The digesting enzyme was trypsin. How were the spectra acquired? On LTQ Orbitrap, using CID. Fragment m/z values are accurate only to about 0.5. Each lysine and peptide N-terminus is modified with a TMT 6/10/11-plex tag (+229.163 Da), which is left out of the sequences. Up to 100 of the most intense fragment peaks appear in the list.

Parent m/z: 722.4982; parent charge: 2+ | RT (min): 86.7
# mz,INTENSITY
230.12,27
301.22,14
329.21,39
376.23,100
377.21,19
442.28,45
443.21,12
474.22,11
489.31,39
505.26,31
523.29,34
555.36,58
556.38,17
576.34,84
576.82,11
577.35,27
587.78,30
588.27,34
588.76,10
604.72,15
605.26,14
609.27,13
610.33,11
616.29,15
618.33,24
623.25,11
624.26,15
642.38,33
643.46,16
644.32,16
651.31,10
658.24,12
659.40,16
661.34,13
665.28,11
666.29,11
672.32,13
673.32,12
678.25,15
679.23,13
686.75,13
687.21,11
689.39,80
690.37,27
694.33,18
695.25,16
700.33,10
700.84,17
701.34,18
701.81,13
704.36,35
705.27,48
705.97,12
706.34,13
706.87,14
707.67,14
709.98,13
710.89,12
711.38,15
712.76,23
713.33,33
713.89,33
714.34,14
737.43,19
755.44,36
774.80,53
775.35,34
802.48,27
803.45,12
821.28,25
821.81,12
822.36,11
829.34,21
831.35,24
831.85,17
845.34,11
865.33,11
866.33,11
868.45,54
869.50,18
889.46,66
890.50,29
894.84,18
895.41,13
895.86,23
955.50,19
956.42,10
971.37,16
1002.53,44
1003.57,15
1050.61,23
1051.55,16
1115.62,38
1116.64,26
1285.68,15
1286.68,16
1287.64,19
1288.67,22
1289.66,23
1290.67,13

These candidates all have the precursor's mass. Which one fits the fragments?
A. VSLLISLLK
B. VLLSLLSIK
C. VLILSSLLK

B.

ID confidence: confident, 99%
Fragment matches: y1 376.23, y3 576.34, y4 689.39, y6 889.46, b3 555.36, b6 868.45, b2 442.28, y7 1002.53, y2 489.31, b1 329.21, y8 1115.62, b5 755.44, p-H2O 2+ 713.33, b4 642.38, y6 iso1 890.50, y5 802.48, y4 iso1 690.37, y8 iso1 1116.64, b8-H2O 1050.61, b7 955.50, b5-H2O 737.43, y1 iso1 377.21, b6 iso1 869.50, b3 iso1 556.38, b8-H2O iso1 1051.55, b4 iso1 643.46, y7 iso1 1003.57, a1 301.22, b2 iso1 443.21, y5 iso1 803.45, b7 iso1 956.42